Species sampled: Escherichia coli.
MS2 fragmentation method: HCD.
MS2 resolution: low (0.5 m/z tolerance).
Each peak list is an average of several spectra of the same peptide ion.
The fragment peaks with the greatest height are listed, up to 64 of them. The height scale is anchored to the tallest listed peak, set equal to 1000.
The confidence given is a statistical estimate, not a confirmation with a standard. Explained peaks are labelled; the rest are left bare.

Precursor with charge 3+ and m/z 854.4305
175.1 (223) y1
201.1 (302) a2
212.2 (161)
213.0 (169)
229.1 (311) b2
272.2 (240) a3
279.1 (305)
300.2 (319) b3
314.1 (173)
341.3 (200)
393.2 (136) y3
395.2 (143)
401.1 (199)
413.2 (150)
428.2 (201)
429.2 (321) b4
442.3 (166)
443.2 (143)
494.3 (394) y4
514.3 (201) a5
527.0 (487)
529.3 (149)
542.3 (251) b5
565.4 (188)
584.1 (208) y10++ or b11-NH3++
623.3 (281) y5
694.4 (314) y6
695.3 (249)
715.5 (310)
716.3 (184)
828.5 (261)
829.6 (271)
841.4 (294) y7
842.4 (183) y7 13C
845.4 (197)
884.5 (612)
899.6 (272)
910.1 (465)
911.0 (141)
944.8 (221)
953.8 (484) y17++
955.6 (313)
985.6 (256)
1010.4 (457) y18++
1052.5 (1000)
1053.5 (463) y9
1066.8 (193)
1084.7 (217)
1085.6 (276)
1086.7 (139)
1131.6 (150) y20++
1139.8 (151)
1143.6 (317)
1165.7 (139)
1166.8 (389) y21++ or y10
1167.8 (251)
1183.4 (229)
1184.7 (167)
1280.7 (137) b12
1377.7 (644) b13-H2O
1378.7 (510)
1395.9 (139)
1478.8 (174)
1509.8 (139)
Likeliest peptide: VEAEIISPDKTPDLPN[+0.9840]FAETFAR
ID confidence: 0.99
Competing matches: none
Modifications: deamidation on N16
Chemical formula: C115H177N27O39
Calculated mass: 2560.2697 Da
Cleavages seen: 13 of 22